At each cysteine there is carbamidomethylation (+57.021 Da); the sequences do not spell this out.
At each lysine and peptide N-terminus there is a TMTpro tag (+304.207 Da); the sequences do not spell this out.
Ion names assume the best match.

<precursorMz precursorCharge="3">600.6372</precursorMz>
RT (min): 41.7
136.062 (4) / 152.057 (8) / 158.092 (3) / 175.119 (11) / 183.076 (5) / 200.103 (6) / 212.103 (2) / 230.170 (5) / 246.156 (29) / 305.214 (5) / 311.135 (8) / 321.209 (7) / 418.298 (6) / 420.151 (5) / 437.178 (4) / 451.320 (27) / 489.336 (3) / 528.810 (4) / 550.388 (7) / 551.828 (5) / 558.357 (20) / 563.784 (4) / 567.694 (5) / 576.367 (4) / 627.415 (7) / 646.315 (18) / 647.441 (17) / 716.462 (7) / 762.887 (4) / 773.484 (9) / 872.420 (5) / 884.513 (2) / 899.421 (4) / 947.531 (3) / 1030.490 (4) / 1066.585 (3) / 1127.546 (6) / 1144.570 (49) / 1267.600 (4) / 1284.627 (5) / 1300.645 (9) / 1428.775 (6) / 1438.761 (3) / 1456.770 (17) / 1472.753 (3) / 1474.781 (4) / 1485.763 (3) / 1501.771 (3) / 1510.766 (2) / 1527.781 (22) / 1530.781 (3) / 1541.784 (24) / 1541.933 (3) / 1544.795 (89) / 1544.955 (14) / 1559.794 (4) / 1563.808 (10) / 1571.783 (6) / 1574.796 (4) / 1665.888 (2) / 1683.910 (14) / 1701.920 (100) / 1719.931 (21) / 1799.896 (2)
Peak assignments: y1 = 175.119 | y2 = 246.156 | y6 = 646.315 | y11 = 1144.570 | b1 = 418.298 | b2 = 489.336 | y1-NH3 = 158.092 | y8-NH3 = 872.420 | y10-NH3 = 1030.490 | y11-NH3 = 1127.546 | y11-H2O^2 = 563.784 | y13-H3PO4 = 1284.627 | b3-H3PO4 = 558.357 | b8-H3PO4^2 = 528.810 | b12-H3PO4 = 1456.770 | parent = 1799.896 | tag ion = 305.214
Proposed sequence: LAS[+79.9663]PGTSRPSSEAR, 90%
Formula: C65[13C]7H124N21[15N]2O28P
Calculated monoisotopic mass: 1798.8899 Da
Precursor mass error: -0.1 ppm
Matched intensity: 27%
Backbone bonds with an ion: 6 of 13
Protein: Thioredoxin reductase 3 (Txnrd3, Q99MD6)
Species: Mus musculus

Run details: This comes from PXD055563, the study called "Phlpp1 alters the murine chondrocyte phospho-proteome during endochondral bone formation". Material from Mus musculus was analysed. Experimental condition: material: chondrocytes; extract: phosphopeptide enriched (Fe-NTA); fraction: 06. Peptides were produced with trypsin as the protease. Spectrometer: Orbitrap Fusion Lumos.